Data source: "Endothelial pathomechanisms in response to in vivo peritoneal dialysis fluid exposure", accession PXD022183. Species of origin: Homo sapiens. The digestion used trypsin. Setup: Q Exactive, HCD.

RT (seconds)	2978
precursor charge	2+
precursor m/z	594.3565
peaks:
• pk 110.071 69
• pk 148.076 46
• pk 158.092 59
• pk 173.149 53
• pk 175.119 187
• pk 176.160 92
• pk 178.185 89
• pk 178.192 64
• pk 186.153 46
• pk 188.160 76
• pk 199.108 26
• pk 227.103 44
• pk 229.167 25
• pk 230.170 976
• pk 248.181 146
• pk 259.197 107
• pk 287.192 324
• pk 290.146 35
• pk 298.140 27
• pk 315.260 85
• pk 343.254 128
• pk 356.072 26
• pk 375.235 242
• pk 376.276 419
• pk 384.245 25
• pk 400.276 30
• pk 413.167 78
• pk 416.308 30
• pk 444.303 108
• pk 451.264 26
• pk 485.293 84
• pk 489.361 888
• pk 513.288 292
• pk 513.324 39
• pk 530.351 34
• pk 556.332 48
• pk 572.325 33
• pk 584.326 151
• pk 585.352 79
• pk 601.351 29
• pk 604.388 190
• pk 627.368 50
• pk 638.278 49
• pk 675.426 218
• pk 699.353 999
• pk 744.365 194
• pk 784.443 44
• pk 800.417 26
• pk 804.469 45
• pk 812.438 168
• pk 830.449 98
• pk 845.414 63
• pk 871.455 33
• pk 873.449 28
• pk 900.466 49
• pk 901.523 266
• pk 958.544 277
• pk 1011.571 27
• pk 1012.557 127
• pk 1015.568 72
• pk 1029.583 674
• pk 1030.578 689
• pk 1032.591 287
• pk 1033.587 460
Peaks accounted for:
mz,ion
376.276,y1 +K[TMT6plex]
489.361,y2 +I
604.388,y3 +D
675.426,y4 +A
804.469,y5 +E
901.523,y6 +P
451.264,y6^2
287.192,b1 +[TMT6plex]-G
384.245,b2 +P
513.288,b3 +E
584.326,b4 +A
699.353,b5 +D
812.438,b6 +I
259.197,a1
485.293,a3
556.332,a4
784.443,a6
585.352,prec-H2O^2
199.108,internal PE-CO
227.103,internal PE
298.140,internal PEA
413.167,internal PEAD
230.170,cleaved tag
Sequences that fit:
  [TMT6plex]-GPEADIK[TMT6plex] (prob. 99%)
Calculated mass: 1186.6963 Da | Precursor mass error: +1.8 ppm | Share of listed intensity explained: 53% | Bonds covered: 6 of 6 | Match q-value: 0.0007 | Source protein: Neuroblast differentiation-associated protein AHNAK (AHNAK, Q09666) | Position in protein: 4752-4758 | Neutral mass: 1186.698 Da